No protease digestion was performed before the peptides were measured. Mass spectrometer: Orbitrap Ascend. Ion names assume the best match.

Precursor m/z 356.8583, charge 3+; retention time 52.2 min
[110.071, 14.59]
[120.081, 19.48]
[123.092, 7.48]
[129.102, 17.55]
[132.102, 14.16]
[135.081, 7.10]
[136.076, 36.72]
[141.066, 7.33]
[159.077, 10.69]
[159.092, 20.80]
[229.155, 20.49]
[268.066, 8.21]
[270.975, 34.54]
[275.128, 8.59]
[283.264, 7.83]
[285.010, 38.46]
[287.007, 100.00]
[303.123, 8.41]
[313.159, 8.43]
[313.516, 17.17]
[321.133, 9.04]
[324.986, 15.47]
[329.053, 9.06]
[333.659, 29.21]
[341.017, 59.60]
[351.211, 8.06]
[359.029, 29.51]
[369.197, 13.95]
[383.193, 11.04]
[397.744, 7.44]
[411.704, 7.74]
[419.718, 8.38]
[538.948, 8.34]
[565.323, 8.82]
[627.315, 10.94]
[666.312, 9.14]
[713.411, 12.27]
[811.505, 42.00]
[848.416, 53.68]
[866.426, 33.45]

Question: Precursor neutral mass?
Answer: (m/z − 1.00728) × 3 = 1067.553 Da.

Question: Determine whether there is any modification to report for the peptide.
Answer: No.

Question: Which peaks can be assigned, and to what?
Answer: 132.102 is y1 +L, 666.312 is b5, 333.659 is b5++, 383.193 is b6++ +V, 866.426 is b7 +T, 848.416 is b7-H2O, 159.077 is a2, 110.071 is imm(H), 159.092 is imm(W)

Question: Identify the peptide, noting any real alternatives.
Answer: {"GEWHRVTAL": "very high, 98%"}